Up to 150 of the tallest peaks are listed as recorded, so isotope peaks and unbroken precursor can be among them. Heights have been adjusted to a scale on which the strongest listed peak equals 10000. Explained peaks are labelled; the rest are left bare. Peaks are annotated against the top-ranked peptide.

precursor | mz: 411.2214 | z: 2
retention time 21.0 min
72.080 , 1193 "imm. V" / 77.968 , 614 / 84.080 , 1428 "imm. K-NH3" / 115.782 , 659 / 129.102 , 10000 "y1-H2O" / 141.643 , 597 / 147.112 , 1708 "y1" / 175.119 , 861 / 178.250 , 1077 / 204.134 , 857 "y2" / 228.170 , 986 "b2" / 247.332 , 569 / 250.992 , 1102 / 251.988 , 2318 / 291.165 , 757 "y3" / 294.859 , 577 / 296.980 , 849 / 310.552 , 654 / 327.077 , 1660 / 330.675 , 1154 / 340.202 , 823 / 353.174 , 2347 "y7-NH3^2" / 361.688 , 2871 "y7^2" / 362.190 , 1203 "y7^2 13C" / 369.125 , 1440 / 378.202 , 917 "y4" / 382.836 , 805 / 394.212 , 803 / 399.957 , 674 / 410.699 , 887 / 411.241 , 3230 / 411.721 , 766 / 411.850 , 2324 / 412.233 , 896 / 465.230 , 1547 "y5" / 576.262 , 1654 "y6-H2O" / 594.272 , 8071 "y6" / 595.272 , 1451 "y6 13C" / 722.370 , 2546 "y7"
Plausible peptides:
1) VKESSSGK (confidence 99%)
Modified residues: none; Precursor mass error: -1.0 ppm; Bonds covered: 7 of 7; Residues the ladder does not order: none

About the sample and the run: Sample conditions: organism: Saccharomyces cerevisiae. Peptides were produced with trypsin as the protease. MS2 fragmentation method: HCD.